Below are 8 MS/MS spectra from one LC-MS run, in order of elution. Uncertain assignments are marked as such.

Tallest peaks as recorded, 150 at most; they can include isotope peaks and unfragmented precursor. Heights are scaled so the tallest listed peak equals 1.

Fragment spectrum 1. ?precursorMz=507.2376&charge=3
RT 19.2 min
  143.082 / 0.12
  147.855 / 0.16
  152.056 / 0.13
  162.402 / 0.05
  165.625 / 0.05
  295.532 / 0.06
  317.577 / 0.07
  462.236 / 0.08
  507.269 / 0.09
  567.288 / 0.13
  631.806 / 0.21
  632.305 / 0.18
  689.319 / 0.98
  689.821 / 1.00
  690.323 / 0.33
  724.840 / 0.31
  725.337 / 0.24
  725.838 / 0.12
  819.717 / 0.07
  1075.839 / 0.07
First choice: AADQ[Deamidated]LRSDAESEAR
ID confidence: 90%
Modified residues: deamidation on Q4; Matched intensity: 83%; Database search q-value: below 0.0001
Assignments: b2 (143.082) | y4 (462.236) | y10++ (567.288) | y11++ (631.806) | y11++ M+1 (632.305) | y12++ (689.319) | y12++ M+1 (689.821) | y12++ M+2 (690.323) | y13++ (724.840) | y13++ M+1 (725.337) | y13++ M+2 (725.838)

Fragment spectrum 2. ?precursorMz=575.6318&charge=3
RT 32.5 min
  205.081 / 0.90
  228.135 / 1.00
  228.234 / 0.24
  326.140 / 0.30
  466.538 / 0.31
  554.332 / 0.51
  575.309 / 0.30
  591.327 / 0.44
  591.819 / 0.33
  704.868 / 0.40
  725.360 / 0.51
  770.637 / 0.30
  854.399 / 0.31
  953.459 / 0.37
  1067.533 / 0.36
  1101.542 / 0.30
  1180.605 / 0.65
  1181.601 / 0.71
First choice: VQLNVEEVRNPELDA
ID confidence: 80%
Other candidates: none of these (prob. 20%)
Assignments: y2 (205.081) | b2 (228.135) | b5 (554.332) | b10++ (591.327)

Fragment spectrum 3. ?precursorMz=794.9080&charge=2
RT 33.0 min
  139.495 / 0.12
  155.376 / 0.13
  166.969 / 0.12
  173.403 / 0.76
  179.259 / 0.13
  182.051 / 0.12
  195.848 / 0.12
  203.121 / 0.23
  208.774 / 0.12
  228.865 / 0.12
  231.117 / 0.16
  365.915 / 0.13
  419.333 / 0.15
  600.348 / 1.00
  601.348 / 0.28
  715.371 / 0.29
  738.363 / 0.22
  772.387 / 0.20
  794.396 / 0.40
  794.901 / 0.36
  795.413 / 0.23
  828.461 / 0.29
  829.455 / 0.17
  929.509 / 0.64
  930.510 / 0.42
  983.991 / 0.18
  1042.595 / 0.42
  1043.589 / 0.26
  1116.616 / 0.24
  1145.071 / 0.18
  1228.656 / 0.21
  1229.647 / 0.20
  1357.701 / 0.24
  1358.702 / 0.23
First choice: VMEGEITIDPSIAGR with an M+1 precursor
ID confidence: 99%
Modified residues: none; Matched intensity: 49%; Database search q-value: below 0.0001
Assignments: a2 (203.121) | b2 (231.117) | y6 (600.348) | y6 M+1 (601.348) | y7 (715.371) | y8 (828.461) | y9 (929.509) | y9 M+1 (930.510) | y10 (1042.595) | y12 (1228.656) | y13 (1357.701) | y13 M+1 (1358.702)

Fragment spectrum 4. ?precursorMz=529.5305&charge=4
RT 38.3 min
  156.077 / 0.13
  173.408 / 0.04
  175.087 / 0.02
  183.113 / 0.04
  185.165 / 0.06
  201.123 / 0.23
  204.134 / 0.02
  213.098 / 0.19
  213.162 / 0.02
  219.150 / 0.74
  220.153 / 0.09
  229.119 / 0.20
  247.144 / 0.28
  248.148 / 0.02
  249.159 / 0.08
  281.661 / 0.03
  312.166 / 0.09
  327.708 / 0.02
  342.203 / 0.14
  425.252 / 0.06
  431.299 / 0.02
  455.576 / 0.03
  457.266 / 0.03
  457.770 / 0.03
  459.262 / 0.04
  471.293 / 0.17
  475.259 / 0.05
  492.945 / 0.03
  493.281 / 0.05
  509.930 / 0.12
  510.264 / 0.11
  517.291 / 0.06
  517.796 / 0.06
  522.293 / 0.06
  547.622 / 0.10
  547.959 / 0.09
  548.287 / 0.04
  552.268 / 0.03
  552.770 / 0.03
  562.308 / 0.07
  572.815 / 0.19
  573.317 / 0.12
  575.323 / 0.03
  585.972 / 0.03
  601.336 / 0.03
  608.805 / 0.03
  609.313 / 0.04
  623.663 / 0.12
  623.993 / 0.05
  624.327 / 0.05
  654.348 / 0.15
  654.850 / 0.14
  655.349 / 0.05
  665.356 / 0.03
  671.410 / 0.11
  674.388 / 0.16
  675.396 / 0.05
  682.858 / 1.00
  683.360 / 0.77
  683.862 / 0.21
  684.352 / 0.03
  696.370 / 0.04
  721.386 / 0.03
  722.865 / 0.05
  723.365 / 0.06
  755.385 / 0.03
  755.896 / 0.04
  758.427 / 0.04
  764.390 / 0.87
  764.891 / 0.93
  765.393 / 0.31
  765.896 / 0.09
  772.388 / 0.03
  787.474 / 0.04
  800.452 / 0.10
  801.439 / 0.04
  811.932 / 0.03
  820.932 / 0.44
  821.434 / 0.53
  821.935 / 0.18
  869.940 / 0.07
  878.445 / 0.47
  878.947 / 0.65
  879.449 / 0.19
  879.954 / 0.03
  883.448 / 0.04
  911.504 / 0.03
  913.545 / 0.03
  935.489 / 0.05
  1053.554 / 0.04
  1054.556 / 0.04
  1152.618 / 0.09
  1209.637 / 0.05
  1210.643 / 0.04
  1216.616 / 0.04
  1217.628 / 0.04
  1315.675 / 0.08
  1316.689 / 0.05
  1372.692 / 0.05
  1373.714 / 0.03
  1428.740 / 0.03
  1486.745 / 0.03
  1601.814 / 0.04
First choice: FVLDLYGYTERPVHLVGH
ID confidence: 99%
Modified residues: none; Matched intensity: 81%; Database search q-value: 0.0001
Assignments: y1 (156.077) | internal VL-CO (185.165) | internal LD-CO (201.123) | y2 (213.098) | internal VL (213.162) | a2 (219.150) | a2 M+1 (220.153) | internal LD (229.119) | b2 (247.144) | b2 M+1 (248.148) | y5++ (281.661) | y3 (312.166) | internal LDL (342.203) | y4 (425.252) | y12+++ (455.576) | y8++ (457.770) | b4 (475.259) | y13+++ (509.930) | y13+++ M+1 (510.264) | y9++ (522.293) | y14+++ (547.622) | y14+++ M+1 (547.959) | y5 (562.308) | y10++ (572.815) | y10++ M+1 (573.317) | y15+++ (585.972) | y16+++ (623.663) | y16+++ M+1 (623.993) | y16+++ M+2 (624.327) | y11++ (654.348) | y11++ M+1 (654.850) | y11++ M+2 (655.349) | y12++ (682.858) | y12++ M+1 (683.360) | y12++ M+2 (683.862) | y13-H2O++ (755.385) | y7 (758.427) | y13++ (764.390) | y13++ M+1 (764.891) | y13++ M+2 (765.393) | y13++ M+3 (765.896) | y14-H2O++ (811.932) | y14++ (820.932) | y14++ M+1 (821.434) | y14++ M+2 (821.935) | y15-NH3++ (869.940) | y15++ (878.445) | y15++ M+1 (878.947) | y15++ M+2 (879.449) | y15++ M+3 (879.954)

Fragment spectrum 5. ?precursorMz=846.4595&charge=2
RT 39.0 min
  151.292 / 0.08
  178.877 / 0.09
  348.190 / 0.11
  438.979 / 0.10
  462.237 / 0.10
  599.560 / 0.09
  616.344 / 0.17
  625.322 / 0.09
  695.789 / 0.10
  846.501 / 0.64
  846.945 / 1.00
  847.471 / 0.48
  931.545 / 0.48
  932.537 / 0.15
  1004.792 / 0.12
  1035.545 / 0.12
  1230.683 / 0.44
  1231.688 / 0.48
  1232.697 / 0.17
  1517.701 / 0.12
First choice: YLANPTTPVALTFQR
ID confidence: 60%
Other candidates: none of these (prob. 40%)
Assignments: b3 (348.190) | b4 (462.237) | y8 (931.545) | y11 (1230.683) | y11 M+1 (1231.688) | y11 M+2 (1232.697)

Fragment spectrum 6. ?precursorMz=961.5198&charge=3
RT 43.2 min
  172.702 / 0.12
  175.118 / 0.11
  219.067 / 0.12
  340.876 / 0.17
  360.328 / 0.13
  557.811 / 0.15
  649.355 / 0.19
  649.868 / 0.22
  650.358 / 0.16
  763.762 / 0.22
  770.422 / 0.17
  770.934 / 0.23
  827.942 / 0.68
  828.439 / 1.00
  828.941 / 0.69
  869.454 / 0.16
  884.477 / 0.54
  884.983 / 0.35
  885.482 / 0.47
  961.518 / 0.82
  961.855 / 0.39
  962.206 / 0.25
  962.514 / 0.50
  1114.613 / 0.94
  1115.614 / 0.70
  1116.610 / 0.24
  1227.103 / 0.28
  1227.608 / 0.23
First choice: VTLGIRPEHFFLEDLPNSSGLVVDVK with an M+1 precursor
ID confidence: 60%
Other candidates: none of these (prob. 40%)
Assignments: y11++ (557.811) | b11++ (649.355) | b13++ (770.422) | b14++ (827.942) | b14++ M+1 (828.439) | b14++ M+2 (828.941) | b15++ (884.477) | b15++ M+1 (884.983) | b15++ M+2 (885.482) | y11 (1114.613) | y11 M+1 (1115.614) | y11 M+2 (1116.610)

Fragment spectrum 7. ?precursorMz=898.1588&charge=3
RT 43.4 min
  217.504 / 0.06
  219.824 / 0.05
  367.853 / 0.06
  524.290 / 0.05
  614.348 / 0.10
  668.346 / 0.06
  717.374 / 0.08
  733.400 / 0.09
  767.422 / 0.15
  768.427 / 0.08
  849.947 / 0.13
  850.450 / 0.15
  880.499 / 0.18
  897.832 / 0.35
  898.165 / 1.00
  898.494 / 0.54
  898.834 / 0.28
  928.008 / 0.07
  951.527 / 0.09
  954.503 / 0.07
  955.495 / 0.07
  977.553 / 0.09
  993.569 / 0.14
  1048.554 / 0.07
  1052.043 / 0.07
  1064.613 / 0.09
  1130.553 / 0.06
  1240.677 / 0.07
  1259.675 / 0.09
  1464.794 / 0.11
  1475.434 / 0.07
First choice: VLLGEAAHYPLSGGVYALLVDQLHR with an M+1 precursor
ID confidence: 90%
Modified residues: none; Matched intensity: 28%; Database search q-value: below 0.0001
Assignments: y10++ (614.348) | y5 (668.346) | y6 (767.422) | y6 M+1 (768.427) | b17++ (849.947) | b17++ M+1 (850.450) | y7 (880.499) | b9 (954.503) | y8 (993.569) | y9 (1064.613) | b15 (1464.794)

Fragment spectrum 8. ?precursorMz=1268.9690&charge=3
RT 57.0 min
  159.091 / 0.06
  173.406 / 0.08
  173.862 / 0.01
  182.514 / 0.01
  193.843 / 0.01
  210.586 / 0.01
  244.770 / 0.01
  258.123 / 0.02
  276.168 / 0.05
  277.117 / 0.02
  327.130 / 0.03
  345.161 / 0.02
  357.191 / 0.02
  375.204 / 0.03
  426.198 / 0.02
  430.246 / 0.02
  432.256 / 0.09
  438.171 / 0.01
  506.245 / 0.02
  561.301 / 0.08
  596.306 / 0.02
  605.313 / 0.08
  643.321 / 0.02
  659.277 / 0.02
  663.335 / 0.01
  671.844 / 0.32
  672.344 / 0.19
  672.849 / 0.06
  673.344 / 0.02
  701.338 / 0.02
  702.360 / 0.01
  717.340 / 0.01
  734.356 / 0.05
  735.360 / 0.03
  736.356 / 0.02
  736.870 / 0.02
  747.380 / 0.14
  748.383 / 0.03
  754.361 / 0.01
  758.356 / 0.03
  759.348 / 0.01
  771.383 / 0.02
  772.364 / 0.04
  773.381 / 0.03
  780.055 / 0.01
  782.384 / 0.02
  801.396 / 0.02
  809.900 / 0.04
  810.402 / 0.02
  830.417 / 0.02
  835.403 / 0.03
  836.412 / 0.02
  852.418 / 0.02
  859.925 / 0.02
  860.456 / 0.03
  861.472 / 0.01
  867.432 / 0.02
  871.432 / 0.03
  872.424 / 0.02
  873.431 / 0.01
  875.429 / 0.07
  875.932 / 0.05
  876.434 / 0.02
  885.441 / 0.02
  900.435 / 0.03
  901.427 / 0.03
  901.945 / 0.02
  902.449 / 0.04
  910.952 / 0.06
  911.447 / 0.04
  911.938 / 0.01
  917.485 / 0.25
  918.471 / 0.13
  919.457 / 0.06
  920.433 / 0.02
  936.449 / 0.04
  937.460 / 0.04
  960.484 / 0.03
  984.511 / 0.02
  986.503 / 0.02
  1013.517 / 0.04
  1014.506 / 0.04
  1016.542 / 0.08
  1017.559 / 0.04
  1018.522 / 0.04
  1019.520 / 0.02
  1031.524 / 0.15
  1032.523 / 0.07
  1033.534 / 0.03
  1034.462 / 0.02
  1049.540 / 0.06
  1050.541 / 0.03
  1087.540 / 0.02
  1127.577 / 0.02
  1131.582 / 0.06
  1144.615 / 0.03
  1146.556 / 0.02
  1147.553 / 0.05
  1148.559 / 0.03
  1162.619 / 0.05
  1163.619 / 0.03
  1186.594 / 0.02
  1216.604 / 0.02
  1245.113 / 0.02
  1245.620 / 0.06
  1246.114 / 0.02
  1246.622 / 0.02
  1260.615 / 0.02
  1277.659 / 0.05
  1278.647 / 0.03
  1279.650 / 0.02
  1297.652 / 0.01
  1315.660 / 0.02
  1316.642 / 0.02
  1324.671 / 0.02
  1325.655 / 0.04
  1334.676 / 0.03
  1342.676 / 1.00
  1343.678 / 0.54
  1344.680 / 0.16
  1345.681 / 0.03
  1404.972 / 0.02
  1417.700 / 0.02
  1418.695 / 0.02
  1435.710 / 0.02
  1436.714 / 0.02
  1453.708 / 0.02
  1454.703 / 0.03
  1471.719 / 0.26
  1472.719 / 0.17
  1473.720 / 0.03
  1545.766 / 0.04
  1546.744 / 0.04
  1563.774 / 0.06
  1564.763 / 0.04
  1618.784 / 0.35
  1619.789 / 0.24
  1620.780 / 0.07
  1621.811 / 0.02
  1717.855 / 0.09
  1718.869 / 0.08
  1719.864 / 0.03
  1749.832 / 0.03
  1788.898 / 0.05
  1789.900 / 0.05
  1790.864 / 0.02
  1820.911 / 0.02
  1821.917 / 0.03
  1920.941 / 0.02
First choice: QGVIGTYAP[Oxidation]FKGQEAAQMGAVAALNQHDWLVPTYR with an M+1 precursor
ID confidence: 35%
Other candidates: QGVIGTYAPFKGQEAAQM[Oxidation]GAVAALNQHDWLVPTYR with an M+1 precursor (prob. 15%); none of these (prob. 50%)
Positional isomers that this scan does not fully resolve.
Assignments for the first candidate: W immonium (159.091) | y12++ (771.383) | b8-NH3 (773.381) | b15++ (782.384) | b9-H2O (885.441) | y7-NH3 (917.485) | y16-H2O++ (918.471) | y8-H2O (1031.524) | y8-H2O M+1 (1032.523) | y8-H2O M+2 (1033.534) | y8 (1049.540) | y8 M+1 (1050.541) | b22-H2O++ (1087.540) | y21-H2O++ (1147.553) | y9 (1186.594) | b25++ (1245.620) | b25++ M+1 (1246.114) | b25++ M+2 (1246.622) | b28++ (1435.710) | b15-H2O (1545.766) | b15-NH3 (1546.744) | b15 (1563.774)

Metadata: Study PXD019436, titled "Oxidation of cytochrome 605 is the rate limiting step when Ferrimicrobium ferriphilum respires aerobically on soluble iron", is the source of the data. The biological source of the sample is Ferrimicrobium acidiphilum DSM 19497. Recorded for this sample: strain: DSM 19497; material: cells. Protein cleavage by trypsin. The measurements used Orbitrap Fusion as the mass spectrometer and HCD for fragmentation.